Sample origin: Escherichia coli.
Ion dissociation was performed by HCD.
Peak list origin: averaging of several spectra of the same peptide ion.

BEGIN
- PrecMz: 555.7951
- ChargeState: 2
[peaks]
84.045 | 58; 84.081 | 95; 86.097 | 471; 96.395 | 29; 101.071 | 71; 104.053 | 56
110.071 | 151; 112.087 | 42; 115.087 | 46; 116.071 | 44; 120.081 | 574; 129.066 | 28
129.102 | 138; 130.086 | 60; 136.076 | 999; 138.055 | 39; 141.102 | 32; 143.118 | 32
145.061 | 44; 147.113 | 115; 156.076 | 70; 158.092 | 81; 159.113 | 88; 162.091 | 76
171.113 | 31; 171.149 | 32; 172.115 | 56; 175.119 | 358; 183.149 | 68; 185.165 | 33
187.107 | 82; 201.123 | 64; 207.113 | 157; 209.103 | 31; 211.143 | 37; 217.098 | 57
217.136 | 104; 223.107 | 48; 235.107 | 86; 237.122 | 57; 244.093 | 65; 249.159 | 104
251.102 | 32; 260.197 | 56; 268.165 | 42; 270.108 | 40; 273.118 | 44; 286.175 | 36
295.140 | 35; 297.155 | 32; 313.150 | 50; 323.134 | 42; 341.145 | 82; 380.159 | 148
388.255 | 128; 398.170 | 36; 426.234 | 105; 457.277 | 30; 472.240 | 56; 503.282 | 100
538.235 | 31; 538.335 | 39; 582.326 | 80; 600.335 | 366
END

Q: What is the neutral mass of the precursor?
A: It comes to 1109.576 Da, via (m/z − 1.00728) × 2.

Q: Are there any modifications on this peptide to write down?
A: Yes, modified as follows: deamidation on N6.

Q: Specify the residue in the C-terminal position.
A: Residue: lysine (K).

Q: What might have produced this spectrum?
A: FSYIPN[Deamidated]GALK
How sure: confident

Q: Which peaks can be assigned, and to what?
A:
Imm-Y: 136.076
Imm-F: 120.081
Imm-L/I: 86.097
y6: 600.335
a2: 207.113
b3-H2O: 380.159
y1-H2O: 129.102
y4: 388.255
y1: 147.113
y5: 503.282
Imm-K-NH3: 84.081
b2: 235.107
int. PN[Deamidated]GA: 341.145
int. GA-CO: 101.071
int. IP-CO: 183.149
int. N[Deamidated]GA: 244.093
y1-NH3: 130.086
b2-H2O: 217.098
y2: 260.197
int. SY-CO: 223.107
int. PN[Deamidated]G: 270.108
int. IP: 211.143
b3: 398.170
int. SY: 251.102
int. GA: 129.066

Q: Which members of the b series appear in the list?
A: b2 and b3.

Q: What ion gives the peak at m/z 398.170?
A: The peak at m/z 398.170 is b3: the first 3 residues (FSY), charge 1+.

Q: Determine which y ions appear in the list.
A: y1, y2, y4, y5 and y6.